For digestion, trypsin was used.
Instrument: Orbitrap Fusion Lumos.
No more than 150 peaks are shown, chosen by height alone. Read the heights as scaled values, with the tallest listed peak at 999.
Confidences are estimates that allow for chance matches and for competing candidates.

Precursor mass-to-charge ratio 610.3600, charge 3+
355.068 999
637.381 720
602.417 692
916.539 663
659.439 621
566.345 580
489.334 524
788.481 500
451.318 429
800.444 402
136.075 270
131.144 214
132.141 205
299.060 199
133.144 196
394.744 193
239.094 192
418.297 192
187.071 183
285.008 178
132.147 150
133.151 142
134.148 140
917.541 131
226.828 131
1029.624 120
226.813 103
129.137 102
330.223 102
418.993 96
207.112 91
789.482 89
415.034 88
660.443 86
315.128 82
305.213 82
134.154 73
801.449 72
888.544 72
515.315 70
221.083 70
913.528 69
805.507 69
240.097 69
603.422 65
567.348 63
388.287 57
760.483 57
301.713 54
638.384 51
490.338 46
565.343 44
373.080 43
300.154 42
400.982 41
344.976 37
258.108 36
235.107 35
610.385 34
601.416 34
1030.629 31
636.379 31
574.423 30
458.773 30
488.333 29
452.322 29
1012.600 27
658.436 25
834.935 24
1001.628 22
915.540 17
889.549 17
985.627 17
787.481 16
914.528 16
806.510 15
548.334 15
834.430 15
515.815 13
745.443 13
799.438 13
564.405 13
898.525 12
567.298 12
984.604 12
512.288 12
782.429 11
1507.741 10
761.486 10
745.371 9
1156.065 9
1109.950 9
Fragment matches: 637.381 [y3], 602.417 [b3], 916.539 [b6], 659.439 [b4], 566.345 [y2], 489.334 [b2], 788.481 [b5], 451.318 [y1], 800.444 [y4], 136.075 [imm(Y)], 131.144 [reporter], 132.141 [reporter], 133.144 [reporter], 418.297 [b1], 187.071 [int. GE], 132.147 [reporter], 133.151 [reporter], 134.148 [reporter], 917.541 [b6 13C], 1029.624 [b7], 129.137 [reporter], 207.112 [int. YA-CO], 789.482 [b5 13C], 660.443 [b4 13C], 315.128 [int. GEQ], 305.213 [tag ion], 134.154 [reporter], 801.449 [y4 13C], 888.544 [a6], 913.528 [y5], 240.097 [int. EQ-H2O], 603.422 [b3 13C], 567.348 [y2 13C], 760.483 [a5], 638.384 [y3 13C], 490.338 [b2 13C], 300.154 [int. LGE], 258.108 [int. EQ], 235.107 [int. YA], 1030.629 [b7 13C], 574.423 [a3], 452.322 [y1 13C], 1012.600 [b7-NH3], 1001.628 [a7], 915.540 [y5 13C2], 889.549 [a6 13C], 914.528 [y5 13C], 548.334 [y2-H2O], 898.525 [b6-H2O], 512.288 [y6-H2O²⁺], 782.429 [y4-H2O], 761.486 [a5 13C]
Peptide candidates:
  [TMTpro]-LALGEQLYADK[TMTpro] (confidence 0.99)
Modified residues: a TMTpro tag on the N-terminus and a TMTpro tag on K11
Monoisotopic mass: 1828.0591 Da
Precursor error: -0.5 ppm
Cleavages seen: 10 of 10
Observed mass: 1828.058 Da